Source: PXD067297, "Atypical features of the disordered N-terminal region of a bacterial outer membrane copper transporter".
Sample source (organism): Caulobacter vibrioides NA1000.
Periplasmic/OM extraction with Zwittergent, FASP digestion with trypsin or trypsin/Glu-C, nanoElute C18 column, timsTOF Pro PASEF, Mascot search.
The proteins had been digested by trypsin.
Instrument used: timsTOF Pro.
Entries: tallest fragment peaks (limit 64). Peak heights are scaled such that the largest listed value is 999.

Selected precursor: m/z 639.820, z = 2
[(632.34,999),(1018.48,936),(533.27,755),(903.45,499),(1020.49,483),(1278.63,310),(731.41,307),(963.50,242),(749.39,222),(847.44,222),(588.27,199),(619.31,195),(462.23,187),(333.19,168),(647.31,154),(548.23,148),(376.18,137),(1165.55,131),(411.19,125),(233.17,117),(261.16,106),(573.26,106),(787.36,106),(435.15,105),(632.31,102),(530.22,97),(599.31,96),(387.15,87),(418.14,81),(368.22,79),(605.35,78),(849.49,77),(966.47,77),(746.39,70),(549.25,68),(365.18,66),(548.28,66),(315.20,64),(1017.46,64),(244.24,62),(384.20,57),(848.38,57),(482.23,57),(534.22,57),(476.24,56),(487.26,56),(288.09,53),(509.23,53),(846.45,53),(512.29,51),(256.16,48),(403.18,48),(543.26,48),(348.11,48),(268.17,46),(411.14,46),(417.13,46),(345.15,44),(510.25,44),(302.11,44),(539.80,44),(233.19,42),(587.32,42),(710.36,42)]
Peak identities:
632.34 y6
1018.48 y10
533.27 y5
903.45 y9
1278.63 precursor
731.41 y7
619.31 a6
462.23 y4
333.19 y3
647.31 b6
548.23 b5
376.18 b3
1165.55 y11
233.17 a2
261.16 b2
435.15 internal FDGD
530.22 b5-H2O
387.15 internal DGDV
746.39 b7
846.45 y8
Peptide matches:
- LFDGDVVAEASR [99%]
Intensity explained: 59%
Bond coverage: 9 of 11
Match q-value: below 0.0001
Protein match: Protein ydhR (CCNA_01912, A0A0H3C7Q3)
Protein positions: 86-97
Species: Caulobacter vibrioides
Precursor neutral mass: 1277.625 Da
Stretches of unproven order: A10-R12